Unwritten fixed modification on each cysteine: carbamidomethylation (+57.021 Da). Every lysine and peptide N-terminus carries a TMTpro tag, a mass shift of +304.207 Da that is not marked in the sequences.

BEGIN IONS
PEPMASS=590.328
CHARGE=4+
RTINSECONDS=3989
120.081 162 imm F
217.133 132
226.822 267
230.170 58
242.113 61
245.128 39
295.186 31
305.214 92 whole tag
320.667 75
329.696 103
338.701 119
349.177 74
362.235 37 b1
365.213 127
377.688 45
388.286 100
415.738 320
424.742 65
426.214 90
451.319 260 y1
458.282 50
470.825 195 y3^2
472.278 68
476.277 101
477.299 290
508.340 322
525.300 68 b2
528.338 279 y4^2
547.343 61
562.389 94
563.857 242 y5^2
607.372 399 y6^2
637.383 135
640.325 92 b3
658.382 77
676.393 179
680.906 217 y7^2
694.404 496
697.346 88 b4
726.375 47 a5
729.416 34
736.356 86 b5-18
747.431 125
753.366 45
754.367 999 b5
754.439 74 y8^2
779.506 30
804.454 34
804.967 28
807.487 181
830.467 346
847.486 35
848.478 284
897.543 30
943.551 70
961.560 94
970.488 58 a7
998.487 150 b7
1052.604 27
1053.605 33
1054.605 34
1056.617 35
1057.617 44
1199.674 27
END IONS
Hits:
1. GYDGGPFFSADGKK [firm, 98%]
Mods: only the fixed ones; Formula: C90[13C]21H167N19[15N]6O30; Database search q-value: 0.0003; From protein: Component of the Tol biopolymer transport system (Bd2053, Q6MLF8); Protein positions: 244-257; Organism: Bdellovibrio bacteriovorus; Residues whose order the peaks leave open: G12-K13
Likely also present: GNLSATIIGEGK/3 at m/z 590.02, with 476.277 b2 | 508.340 y2 | 637.383 y3 | 676.393 b4 | 694.404 y4 | 747.431 b5 | 807.487 y5 | 848.478 b6 | 961.560 b7

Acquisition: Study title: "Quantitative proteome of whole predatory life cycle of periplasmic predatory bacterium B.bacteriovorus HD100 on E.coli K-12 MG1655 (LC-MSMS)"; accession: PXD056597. Organism of origin: Bdellovibrio bacteriovorus HD100. Experimental condition: strain: HD100 and K-12 MG1655; material: cell pellet; genotype: wild type; medium: Ca/HEPES buffer. Protease used: trypsin. Which instrument? Orbitrap Fusion Lumos.